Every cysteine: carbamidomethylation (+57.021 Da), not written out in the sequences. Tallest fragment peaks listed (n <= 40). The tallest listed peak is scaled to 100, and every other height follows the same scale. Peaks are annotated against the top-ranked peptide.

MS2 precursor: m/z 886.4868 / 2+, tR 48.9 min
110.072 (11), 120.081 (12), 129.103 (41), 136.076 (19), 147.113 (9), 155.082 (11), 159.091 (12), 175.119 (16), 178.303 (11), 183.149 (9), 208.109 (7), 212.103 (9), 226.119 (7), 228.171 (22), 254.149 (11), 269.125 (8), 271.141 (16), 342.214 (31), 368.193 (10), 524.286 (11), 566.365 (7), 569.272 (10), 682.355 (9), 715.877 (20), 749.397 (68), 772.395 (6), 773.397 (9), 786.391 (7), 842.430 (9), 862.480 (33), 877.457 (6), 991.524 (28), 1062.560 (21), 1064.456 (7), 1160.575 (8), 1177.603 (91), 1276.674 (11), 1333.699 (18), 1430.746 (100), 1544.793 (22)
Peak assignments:
120.081,imm(F)
155.082,int(PG)
159.091,imm(W)
175.119,y1
212.103,int(NP)
228.171,b2
254.149,int(PGV)
269.125,int(NPG)
342.214,b3
368.193,int(NPGV)
569.272,int(PGVWE)
682.355,int(PGVWEL)
715.877,y13 2+
749.397,y7
862.480,y8
991.524,y9
1160.575,y10-NH3
1177.603,y10
1276.674,y11
1333.699,y12
1430.746,y13
1544.793,y14
Sequence: VKNPGVWELPFGTTAR - probable, 90%
Modifications: none | Elemental formula: C82H126N22O22 | Monoisotopic mass: 1770.9417 Da | Cleavages seen: 9 of 15

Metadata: The sample was digested using trypsin. Fragmentation by HCD; spectra measured on Orbitrap Fusion Lumos.